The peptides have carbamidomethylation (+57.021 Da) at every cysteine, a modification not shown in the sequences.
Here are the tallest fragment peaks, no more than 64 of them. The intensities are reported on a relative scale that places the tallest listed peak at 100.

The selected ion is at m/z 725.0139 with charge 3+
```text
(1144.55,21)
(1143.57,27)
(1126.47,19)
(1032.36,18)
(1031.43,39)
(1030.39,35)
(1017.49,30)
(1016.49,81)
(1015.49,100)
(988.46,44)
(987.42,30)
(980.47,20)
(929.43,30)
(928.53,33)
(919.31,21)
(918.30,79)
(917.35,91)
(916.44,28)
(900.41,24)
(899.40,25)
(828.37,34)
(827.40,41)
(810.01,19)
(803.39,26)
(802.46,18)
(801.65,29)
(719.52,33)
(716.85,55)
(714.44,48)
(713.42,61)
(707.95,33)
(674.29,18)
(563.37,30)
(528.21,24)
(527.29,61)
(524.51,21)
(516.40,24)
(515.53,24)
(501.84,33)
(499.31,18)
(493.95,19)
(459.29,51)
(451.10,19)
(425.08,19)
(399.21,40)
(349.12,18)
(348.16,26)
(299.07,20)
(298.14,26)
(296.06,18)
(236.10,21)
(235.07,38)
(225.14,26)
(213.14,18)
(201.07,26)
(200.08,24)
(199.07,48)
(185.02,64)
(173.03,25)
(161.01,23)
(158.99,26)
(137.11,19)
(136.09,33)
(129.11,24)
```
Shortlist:
#1 TSSNHFENIQSTNWQTLR(+10) (0.99)
Molecular formula: C86[13C]6H139N25[15N]4O32 | Precursor mass error: -1.1 ppm | Explained intensity: 43% | Bond coverage: 12 of 17 | Protein's organism: Saccharomyces cerevisiae | Residues whose order the peaks leave open: T1-F6
Ion assignments: y1 (185.02), y2 (298.14), y3 (399.21), y4 (527.29), y5 (713.42), y6 (827.40), y7 (928.53), y8 (1015.49), y9 (1143.57), b6 (674.29), b7 (803.39), b8 (917.35), b8(2+) (459.29), b9 (1030.39), y9-H2O(2+) (563.37), b8-H2O (899.40), a2 (161.01), immonium W (158.99), y4 M+1 (528.21), y8 M+1 (1016.49), y9 M+1 (1144.55)

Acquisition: The origin of the sample is Saccharomyces cerevisiae. Sample details: material: chromatin fraction. Proteolytic enzyme: trypsin. Mass spectrometer Orbitrap Fusion, fragmentation HCD. Low-resolution MS/MS; allow 0.5 m/z on fragment masses.